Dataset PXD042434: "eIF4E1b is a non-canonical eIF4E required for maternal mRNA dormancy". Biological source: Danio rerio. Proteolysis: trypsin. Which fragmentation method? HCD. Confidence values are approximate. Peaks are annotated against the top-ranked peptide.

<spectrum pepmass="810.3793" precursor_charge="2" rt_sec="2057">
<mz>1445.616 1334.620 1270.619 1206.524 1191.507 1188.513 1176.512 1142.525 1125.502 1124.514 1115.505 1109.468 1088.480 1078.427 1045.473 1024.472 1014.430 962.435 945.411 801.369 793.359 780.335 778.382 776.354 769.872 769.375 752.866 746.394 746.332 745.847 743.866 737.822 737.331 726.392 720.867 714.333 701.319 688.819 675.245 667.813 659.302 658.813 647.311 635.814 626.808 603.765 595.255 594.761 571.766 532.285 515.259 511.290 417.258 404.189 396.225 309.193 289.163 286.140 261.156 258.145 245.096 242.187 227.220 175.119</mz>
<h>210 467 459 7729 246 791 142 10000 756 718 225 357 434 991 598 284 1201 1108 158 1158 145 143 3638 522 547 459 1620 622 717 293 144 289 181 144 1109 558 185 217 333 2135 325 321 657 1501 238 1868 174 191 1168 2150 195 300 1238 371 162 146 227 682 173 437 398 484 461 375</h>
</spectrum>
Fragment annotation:
261.156: y2 +NK
417.258: y3 +R
532.285: y4 +D
647.311: y5 +D
776.354: y6 +E
962.435: y7 +W
1109.468: y8 +M(ox)
1206.524: y9 +P
603.765: y9^2
1334.620: y10 +K
667.813: y10^2
752.866: y12^2 +GI
286.140: b3 +DGI
511.290: b5 +KP
1088.480: b9
737.331: b12^2 +DRN
515.259: y4-17
945.411: y7-17
1045.473: y8-64
1142.525: y9-64
1188.513: y9-18
571.766: y9-64^2
594.761: y9-18^2
595.255: y9-17^2
1270.619: y10-64
635.814: y10-64^2
658.813: y10-18^2
659.302: y10-17^2
720.867: y12-64^2
743.866: y12-18^2
396.225: b4-18
1024.472: b9-64
258.145: a3
778.382: precursor-64^2
801.369: precursor-18^2
242.187: int. IK
245.096: int. PM(ox)
675.245: int. PM(ox)WED
ID: DGIKPM(ox)WEDDRNK (confidence 0.99)
Share of listed intensity explained: 81%
Cleavages seen: 11 of 12
Protein: Eukaryotic translation initiation factor 4E family member 1c isoform X1 (eif4e1c, A0AC58H109)
Stretches of unproven order: G2-I3